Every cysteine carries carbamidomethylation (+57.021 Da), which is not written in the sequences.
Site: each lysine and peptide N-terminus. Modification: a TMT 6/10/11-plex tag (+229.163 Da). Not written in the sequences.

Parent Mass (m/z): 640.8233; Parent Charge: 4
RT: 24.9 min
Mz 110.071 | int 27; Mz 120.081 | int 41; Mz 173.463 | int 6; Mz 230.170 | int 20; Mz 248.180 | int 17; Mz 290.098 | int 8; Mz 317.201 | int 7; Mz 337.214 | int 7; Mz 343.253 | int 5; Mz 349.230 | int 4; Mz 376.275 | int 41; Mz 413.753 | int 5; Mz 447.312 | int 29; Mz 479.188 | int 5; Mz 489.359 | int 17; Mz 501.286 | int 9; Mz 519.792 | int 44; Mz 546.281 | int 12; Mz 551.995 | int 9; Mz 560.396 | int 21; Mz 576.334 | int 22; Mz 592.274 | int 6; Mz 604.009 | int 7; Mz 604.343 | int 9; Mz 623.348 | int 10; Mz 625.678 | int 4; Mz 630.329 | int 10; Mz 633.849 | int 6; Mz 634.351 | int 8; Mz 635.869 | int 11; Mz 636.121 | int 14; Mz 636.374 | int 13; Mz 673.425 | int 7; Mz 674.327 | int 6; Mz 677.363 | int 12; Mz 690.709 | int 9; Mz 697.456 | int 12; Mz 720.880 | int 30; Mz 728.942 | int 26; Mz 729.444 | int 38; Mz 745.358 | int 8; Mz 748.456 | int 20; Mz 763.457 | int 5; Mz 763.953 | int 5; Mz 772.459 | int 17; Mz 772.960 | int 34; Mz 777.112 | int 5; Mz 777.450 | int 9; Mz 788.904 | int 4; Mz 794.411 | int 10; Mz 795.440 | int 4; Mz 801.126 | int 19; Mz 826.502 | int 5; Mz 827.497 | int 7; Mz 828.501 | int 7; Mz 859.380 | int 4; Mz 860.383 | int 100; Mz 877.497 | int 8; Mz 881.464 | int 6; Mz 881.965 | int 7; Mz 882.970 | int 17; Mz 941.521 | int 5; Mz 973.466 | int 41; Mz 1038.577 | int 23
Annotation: 860.383 (b6); 519.792 (y7 2+); 120.081 (immonium F); 376.275 (y1); 973.466 (b7); 720.880 (y11 2+); 447.312 (y2); 110.071 (immonium H); 1038.577 (y7); 576.334 (y8 2+); 560.396 (y3); 230.170 (tag ion); 697.456 (y4); 677.363 (y10 2+); 794.411 (y12 2+); 630.329 (b4); 501.286 (b3); 634.351 (y9 2+ 13C); 290.098 (internal SSD); 745.358 (b5); 317.201 (b1); 592.274 (internal PDEHL); 633.849 (y9 2+); 941.521 (y6); 479.188 (internal PDEH); 413.753 (y5 2+); 826.502 (y5); 349.230 (y4 2+)
Ranking:
1. SPSEDDLFSSDLPDEHLAK [99%]
Modified residues: only the fixed ones
Elemental formula: C106[13C]8H176N24[15N]2O40
Precursor mass error: -4.1 ppm
Protein: Hydrolase-like protein (CTHT_0039780, G0S4D4)
Location: 241-259
Protein's organism: Chaetomium thermophilum
Observed mass: 2559.264 Da
Stretches of unproven order: P2-S3

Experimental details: Derived from Thermochaetoides thermophila. Recorded for this sample: strain: CGMCC 3.17990; material: mycelium; medium: CCM medium; time: 3 days growth; temperature: 30, 50 and 55 °C mixed in one TMT set; fraction: 3. Cleaved with trypsin. Peptides were fragmented with HCD and the spectra were recorded on Q Exactive Plus.